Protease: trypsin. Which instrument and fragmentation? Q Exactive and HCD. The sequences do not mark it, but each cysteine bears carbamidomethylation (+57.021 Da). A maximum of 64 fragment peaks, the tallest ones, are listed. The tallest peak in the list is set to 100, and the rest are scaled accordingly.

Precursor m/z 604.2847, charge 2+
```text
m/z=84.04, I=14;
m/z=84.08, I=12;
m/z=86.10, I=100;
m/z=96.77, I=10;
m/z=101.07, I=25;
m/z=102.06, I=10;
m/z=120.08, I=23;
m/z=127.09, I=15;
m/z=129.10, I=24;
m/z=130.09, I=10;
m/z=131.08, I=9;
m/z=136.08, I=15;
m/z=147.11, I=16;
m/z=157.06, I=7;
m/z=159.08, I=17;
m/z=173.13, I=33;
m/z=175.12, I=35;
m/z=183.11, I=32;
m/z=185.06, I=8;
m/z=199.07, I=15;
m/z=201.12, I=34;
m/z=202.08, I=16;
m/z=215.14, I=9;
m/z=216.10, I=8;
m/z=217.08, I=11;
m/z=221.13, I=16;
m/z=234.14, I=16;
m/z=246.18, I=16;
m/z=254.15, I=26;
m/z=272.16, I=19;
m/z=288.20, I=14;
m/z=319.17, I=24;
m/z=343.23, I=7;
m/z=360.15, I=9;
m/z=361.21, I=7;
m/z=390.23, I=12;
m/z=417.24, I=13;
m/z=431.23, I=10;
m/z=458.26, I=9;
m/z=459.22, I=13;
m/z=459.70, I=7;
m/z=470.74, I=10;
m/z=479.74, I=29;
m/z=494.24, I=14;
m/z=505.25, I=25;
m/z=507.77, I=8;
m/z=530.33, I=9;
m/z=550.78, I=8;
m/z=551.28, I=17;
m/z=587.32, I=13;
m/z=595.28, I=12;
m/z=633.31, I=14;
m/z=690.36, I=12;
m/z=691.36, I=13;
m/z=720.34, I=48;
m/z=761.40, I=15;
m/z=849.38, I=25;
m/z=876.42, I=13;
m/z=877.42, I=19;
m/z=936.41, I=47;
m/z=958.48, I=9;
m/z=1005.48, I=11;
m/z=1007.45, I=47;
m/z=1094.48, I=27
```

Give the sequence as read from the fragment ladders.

Precursor (2+) at m/z 604.2847: neutral mass 1206.555 Da.

Stepping through the y ions from the C-terminus, beginning from water plus a proton (19.018):
y1 175.12: +156.10 = R
y3 319.17: +144.05 = tentatively G + S, order unknown
y4 505.25: +186.08 = W
y5 633.31: +128.06 = Q
y6 720.34: +87.03 = S
y7 849.38: +129.04 = E
y8 936.41: +87.03 = S
y9 1007.45: +71.04 = A
y10 1094.48: +87.03 = S
Subtract the last y ion from the whole peptide (MH+): 113.08 = L/I

b series | from N-terminus | start H+ (1.007):
b2 201.12: +200.11 = tentatively L/I + S, or T + V, order unknown
b3 272.16: +71.04 = A

Partial sequence: LSASESQW(144.05 Da)R. Each L may be isoleucine.

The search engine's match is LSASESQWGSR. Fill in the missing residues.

144.05 Da is GS, whose residues add up to 144.053.
Peptide mass: 1206.563 Da (calculated).

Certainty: 99%
Assignments: 175.12 y1+; 319.17 y3+; 505.25 y4+; 633.31 y5+; 720.34 y6+; 849.38 y7+; 936.41 y8+; 1007.45 y9+; 1094.48 y10+; 201.12 b2+; 272.16 b3+; 459.70 y8-H2O++; 183.11 b2-H2O+; 254.15 b3-H2O+; 173.13 a2+; 595.28 precursor-H2O++; 131.08 internal-SA-CO; 159.08 internal-SA; 199.07 internal-SE-H2O; 216.10 internal-SQ; 217.08 internal-SE; 84.04 immonium E-H2O; 86.10 immonium L/I; 101.07 immonium Q; 102.06 immonium E
Probably co-isolated: SNQDACIEIR [z=2] - 202.08 b2+; 288.20 y2+; 417.24 y3+; 530.33 y4+; 690.36 y5+; 761.40 y6+; 876.42 y7+